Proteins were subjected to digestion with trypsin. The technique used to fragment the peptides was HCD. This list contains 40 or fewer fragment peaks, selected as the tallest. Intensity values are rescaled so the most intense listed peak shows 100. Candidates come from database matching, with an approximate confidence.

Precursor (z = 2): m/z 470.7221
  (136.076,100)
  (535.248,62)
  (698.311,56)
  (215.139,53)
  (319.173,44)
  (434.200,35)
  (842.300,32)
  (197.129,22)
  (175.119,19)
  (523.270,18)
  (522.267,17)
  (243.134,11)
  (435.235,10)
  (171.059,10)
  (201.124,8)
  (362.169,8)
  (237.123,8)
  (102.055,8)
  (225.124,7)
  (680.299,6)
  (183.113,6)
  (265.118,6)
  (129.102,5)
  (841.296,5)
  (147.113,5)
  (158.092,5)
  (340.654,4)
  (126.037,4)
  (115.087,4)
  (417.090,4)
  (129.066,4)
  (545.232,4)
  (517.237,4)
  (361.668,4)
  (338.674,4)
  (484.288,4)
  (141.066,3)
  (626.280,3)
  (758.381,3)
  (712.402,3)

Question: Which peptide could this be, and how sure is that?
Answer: ELYTDGSR [almost certain, 99%]

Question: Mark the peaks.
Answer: {"y1": 175.119, "y3": 319.173, "y4": 434.200, "y5": 535.248, "y6": 698.311, "b2": 243.134, "y1-17": 158.092, "y5-18": 517.237, "y6-18": 680.299, "y6-18^2+": 340.654, "b2-18": 225.124, "a1": 102.055, "a2": 215.139, "int. YT-28": 237.123, "int. YT": 265.118, "imm(Y)": 136.076}

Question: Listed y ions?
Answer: y1, y3, y4, y5 and y6.